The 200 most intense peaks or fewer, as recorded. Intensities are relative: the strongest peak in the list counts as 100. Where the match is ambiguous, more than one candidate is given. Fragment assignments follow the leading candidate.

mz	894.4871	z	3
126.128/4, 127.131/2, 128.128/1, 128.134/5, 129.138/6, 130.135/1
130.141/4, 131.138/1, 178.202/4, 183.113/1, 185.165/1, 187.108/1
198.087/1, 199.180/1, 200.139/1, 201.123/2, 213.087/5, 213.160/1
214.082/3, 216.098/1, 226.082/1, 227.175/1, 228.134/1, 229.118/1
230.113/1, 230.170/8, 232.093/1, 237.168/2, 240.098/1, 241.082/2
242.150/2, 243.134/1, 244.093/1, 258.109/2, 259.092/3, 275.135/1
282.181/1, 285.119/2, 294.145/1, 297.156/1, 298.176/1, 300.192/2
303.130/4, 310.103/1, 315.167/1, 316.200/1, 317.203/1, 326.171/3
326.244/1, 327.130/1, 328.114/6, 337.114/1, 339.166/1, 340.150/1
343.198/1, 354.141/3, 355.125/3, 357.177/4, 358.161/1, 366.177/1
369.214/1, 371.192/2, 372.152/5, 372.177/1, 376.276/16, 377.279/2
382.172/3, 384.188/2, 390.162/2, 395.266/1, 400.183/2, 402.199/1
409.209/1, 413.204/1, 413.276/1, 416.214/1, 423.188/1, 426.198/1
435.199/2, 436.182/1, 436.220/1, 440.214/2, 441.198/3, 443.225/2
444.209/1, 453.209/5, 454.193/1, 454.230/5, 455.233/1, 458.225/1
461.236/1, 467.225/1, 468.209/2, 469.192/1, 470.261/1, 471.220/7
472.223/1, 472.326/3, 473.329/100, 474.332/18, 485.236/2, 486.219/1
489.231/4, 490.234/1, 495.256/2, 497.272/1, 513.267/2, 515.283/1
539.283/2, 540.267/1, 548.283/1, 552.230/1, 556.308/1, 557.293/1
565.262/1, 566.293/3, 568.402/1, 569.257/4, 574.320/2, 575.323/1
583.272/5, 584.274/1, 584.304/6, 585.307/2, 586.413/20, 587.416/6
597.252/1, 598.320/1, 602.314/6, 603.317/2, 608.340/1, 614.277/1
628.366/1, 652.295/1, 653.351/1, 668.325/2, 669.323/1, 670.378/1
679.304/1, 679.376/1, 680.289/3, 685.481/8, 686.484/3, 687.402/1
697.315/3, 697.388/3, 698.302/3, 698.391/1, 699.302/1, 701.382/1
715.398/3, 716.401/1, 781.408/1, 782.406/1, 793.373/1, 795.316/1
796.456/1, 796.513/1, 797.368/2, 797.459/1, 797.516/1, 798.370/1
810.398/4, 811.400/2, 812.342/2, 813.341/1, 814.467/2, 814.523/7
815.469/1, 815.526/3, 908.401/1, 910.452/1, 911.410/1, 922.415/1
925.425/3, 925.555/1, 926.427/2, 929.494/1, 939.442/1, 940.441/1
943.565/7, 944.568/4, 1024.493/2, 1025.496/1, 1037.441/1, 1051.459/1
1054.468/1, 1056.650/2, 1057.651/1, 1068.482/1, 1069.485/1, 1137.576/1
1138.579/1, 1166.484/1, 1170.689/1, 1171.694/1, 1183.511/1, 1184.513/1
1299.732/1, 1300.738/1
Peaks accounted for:
ion	m/z
tag reporter	126.128
tag reporter	127.131
tag reporter	128.128
tag reporter	128.134
tag reporter	129.138
tag reporter	130.135
tag reporter	130.141
tag reporter	131.138
int. VL-CO	185.165
int. SV	187.108
int. SGA-H2O	198.087
int. LI-CO	199.180
int. NL-CO	200.139
int. DL-CO	201.123
int. DP	213.087
int. VL	213.160
b3-H2O+	214.082
int. SGA	216.098
int. EN-H2O	226.082
int. LI	227.175
int. NL	228.134
int. DL	229.118
int. QE-CO	230.113
intact tag	230.170
b3+	232.093
y2++	237.168
int. QE-H2O	240.098
int. EE-H2O	241.082
int. LQ	242.150
int. LE	243.134
int. EN	244.093
int. QE	258.109
int. EE	259.092
a4+	275.135
int. SVL-H2O	282.181
b4-H2O+	285.119
int. SVL	300.192
b4+	303.130
int. GASV	315.167
int. PDL	326.171
int. VLI	326.244
int. DPD	328.114
int. EEV-H2O	340.150
int. DLQ	357.177
int. EEV	358.161
int. LQE	371.192
b5-H2O+	372.152
int. LEE	372.177
y1+	376.276
y1+ M+1	377.279
b5+	390.162
int. SVLI	413.276
int. DPDL	441.198
int. PDLQ	454.230
int. PDLQ M+1	455.233
a6+	461.236
b6-H2O+	471.220
b6-H2O+ M+1	472.223
y2+	473.329
y2+ M+1	474.332
int. LQEN	485.236
int. DLQE	486.219
b6+	489.231
b6+ M+1	490.234
y3-H2O+	568.402
a7+	574.320
a7+ M+1	575.323
int. PDLQE	583.272
int. PDLQE M+1	584.274
b7-H2O+	584.304
b7-H2O+ M+1	585.307
y3+	586.413
y3+ M+1	587.416
b7+	602.314
b7+ M+1	603.317
y4+	685.481
y4+ M+1	686.484
a8+	687.402
int. PDLQEN	697.315
b8-H2O+	697.388
b8-H2O+ M+1	698.391
b8+	715.398
b8+ M+1	716.401
b9-H2O+	796.456
y5-H2O+	796.513
b9-H2O+ M+1	797.459
y5-H2O+ M+1	797.516
b9+	814.467
y5+	814.523
b9+ M+1	815.469
y5+ M+1	815.526
y6-H2O+	925.555
b10+	929.494
y6+	943.565
y6+ M+1	944.568
y7+	1056.650
y7+ M+1	1057.651
y8+	1170.689
y8+ M+1	1171.694
y9+	1299.732
y9+ M+1	1300.738
Best hit: SSGASVLIVDPDLQENLEEVLPK[TMT6plex] [0.99]
Mods: a TMT 6/10/11-plex tag on K23 | Theoretical neutral mass: 2680.4374 Da | Matched intensity: 74% | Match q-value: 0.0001 | Stretches of unproven order: S1-G3, P11-Q14

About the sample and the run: Species of origin: Mus musculus. Sample conditions: run type: fraction series; material: liver; genotype: Hlcs floxed; time: 24 h fasted; tmt mix: eGFP-injected control and iCre-injected Hlcs liver knockout; fraction: 18. Digested with trypsin. MS2 spectra: HCD, acquired on Orbitrap Fusion Lumos.